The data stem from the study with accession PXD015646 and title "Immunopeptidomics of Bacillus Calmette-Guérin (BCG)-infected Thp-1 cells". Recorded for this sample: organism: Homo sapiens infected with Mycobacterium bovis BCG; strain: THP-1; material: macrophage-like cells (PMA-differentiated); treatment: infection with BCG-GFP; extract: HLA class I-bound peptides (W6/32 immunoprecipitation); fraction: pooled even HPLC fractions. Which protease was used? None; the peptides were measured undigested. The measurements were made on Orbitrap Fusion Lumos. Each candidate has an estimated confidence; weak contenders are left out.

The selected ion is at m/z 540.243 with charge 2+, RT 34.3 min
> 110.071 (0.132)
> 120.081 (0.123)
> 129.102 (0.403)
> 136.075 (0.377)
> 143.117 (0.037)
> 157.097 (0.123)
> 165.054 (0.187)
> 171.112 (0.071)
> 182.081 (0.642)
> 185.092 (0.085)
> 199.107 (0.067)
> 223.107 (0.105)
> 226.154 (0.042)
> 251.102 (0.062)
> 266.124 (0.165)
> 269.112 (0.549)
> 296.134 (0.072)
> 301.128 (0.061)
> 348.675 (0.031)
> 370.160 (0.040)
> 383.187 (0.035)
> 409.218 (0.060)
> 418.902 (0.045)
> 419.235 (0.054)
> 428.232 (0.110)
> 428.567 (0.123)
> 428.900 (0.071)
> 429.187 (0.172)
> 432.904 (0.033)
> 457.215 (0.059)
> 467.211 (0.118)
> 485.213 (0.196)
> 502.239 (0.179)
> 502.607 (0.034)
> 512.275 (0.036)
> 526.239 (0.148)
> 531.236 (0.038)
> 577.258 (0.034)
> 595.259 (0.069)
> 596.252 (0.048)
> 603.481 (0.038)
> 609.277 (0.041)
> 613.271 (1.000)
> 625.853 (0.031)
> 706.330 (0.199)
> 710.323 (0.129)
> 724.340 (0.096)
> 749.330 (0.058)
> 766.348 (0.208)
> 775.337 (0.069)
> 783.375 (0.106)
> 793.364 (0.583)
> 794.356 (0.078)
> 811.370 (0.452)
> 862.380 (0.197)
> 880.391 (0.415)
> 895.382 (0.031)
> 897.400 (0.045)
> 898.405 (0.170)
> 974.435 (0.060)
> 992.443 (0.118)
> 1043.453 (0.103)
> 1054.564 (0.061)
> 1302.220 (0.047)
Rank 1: SPYHQPTSY (confident)
Calculated monoisotopic mass: 1078.4720 Da; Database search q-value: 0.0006; Precursor neutral mass: 1078.471 Da; Order not shown by the fragments: Y3-H4
Interpreted peaks:
182.081	y_1
269.112	y_2
370.160	y_3
467.211	y_4
992.443	y_8
185.092	b_2
485.213	b_4
613.271	b_5
710.323	b_6
811.370	b_7
898.405	b_8
251.102	y_2-H2O
577.258	y_5-H2O
974.435	y_8-H2O
595.259	b_5-H2O
793.364	b_7-H2O
880.391	b_8-H2O
157.097	a_2
457.215	a_4
783.375	a_7
531.236	prec-H2O^2
171.112	PT-CO internal
199.107	PT internal
266.124	HQ internal
301.128	YH internal
429.187	YHQ internal
526.239	PYHQ internal
724.340	PYHQPT internal
110.071	imm(H)
136.075	imm(Y)